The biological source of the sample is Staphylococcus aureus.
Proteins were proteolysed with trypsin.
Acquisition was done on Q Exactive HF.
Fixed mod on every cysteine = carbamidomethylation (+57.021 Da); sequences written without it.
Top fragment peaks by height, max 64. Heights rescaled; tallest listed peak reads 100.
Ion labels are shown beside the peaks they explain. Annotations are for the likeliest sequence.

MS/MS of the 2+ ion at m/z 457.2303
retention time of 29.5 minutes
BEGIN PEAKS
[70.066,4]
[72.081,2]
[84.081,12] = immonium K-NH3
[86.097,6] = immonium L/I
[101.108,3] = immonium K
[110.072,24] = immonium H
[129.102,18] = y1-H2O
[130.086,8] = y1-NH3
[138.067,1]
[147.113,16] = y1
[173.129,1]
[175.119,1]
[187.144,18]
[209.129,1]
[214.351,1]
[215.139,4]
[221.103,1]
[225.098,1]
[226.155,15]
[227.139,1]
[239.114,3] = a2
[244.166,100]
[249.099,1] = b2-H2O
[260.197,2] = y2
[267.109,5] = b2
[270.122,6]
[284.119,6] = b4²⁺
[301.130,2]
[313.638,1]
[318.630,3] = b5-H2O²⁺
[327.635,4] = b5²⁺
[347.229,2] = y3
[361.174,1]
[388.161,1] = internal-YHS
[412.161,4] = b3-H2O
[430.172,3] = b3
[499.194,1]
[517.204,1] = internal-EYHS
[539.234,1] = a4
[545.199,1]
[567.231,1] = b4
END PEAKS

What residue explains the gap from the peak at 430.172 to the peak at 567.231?
The distance between the peaks is 137.059, which fits the residue mass of histidine (H), 137.059.

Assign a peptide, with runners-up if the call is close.
1. HEYHSLK, probability 99%

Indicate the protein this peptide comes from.
DNA repair protein Rad50 (EQ90_10465, A0A2C9TJZ8), residues 810 to 816 (shared; other genes: 22).

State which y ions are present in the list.
y1, y2 and y3.

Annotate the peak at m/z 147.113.
The peak at m/z 147.113 is y1: the last residue (K), charge 1+.